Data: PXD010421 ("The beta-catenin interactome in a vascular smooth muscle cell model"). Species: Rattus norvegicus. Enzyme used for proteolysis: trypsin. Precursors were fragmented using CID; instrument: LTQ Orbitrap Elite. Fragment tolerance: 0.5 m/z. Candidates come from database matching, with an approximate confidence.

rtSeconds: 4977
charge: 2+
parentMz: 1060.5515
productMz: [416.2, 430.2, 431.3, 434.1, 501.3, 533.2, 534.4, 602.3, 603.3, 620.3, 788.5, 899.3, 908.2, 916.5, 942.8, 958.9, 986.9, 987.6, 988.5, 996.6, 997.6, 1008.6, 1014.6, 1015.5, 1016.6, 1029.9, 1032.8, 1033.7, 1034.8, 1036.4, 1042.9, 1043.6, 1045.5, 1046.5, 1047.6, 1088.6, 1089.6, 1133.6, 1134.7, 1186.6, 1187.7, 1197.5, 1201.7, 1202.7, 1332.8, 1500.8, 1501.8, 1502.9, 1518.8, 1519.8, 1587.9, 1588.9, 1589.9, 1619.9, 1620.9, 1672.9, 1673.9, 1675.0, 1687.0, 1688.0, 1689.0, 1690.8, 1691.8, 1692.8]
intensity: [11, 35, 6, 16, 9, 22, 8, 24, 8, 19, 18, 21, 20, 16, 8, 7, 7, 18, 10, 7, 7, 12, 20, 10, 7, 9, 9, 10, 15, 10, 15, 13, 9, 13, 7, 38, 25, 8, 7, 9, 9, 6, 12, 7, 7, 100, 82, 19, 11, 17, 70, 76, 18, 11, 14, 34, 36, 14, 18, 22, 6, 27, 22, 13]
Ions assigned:
y(4)+	430.2
y(5)+ +A	501.3
y(7)+ +WT	788.5
y(8)+ +Q	916.5
y(9)+ +A	987.6
y(10)+ +T	1088.6
y(11)+ +L	1201.7
y(14)+ +PTT	1500.8
y(15)+ +S	1587.9
y(16)+ +V	1687.0
y(17)++ +Q	908.2
y(18)++ +T	958.9
b(3)+ +(cam)-FTQ	434.1
b(4)+ +V	533.2
b(5)+ +S	620.3
b(9)+	1032.8
b(10)+ +T	1133.6
b(12)+ +AQ	1332.8
b(13)+ +W	1518.8
b(14)+ +T	1619.9
b(15)+ +A	1690.8
b(3)-H2O+	416.2
b(9)-H2O+	1014.6
b(11)-H2O+	1186.6
b(11)-NH3+	1187.7
b(15)-H2O+	1672.9
y(6)+ or b(5)-H2O+	602.3
y(4)+ M+1	431.3
y(9)+ M+1	988.5
y(10)+ M+1	1089.6
b(10)+ M+1	1134.7
y(11)+ M+1	1202.7
y(14)+ M+1	1501.8
y(15)+ M+1	1588.9
b(14)+ M+1	1620.9
b(15)-H2O+ M+1	1673.9
y(16)+ M+1	1688.0
b(15)+ M+1	1691.8
Hits:
* (cam)-FTQVSPTTLTAQWTAPSVK, probability 60%